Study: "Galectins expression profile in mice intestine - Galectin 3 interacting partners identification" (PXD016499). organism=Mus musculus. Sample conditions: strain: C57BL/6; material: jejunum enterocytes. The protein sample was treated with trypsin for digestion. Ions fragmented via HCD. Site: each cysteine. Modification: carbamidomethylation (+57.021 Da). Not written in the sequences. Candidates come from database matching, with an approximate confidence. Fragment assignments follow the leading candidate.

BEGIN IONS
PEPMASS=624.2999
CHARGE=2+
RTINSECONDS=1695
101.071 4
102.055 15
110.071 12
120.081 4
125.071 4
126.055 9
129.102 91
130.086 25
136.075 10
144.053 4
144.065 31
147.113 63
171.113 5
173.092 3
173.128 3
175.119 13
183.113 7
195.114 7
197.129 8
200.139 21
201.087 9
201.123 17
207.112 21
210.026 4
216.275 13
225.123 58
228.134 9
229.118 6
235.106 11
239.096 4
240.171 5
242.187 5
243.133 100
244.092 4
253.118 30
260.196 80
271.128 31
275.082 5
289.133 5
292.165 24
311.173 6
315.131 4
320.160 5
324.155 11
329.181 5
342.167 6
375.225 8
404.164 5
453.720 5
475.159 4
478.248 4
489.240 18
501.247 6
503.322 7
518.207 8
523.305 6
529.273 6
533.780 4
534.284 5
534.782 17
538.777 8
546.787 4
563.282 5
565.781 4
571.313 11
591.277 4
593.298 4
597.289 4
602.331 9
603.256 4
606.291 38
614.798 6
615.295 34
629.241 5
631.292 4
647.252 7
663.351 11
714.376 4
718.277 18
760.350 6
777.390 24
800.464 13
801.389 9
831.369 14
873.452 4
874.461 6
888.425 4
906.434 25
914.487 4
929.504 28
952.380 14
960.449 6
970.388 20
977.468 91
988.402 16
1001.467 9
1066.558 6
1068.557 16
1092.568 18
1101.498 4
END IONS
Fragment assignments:
- 102.06: imm(E)
- 129.10: y1-H2O
- 130.09: y1-NH3
- 144.07: a1
- 147.11: y1
- 171.11: internal VA
- 173.09: internal AE-CO
- 201.09: internal AE
- 201.12: internal DI-CO
- 229.12: internal DI
- 242.19: y2-H2O
- 243.13: a2
- 244.09: internal EN
- 253.12: b2-H2O
- 260.20: y2
- 271.13: b2
- 275.08: internal NC
- 289.13: internal CK
- 315.13: internal AEN
- 324.16: b3-H2O
- 342.17: b3
- 375.23: y3
- 453.72: y7++
- 475.16: internal AENC
- 489.24: y8++
- 503.32: y4
- 538.78: y9++
- 615.30: precursor-H2O++
- 663.35: y5
- 777.39: y6
- 888.43: y7-H2O
- 906.43: y7
- 960.45: y8-NH3
- 970.39: b8-H2O
- 977.47: y8
- 988.40: b8
- 1101.50: b9
Suggested sequence: [Acetyl]-EVAENCKDIK 75%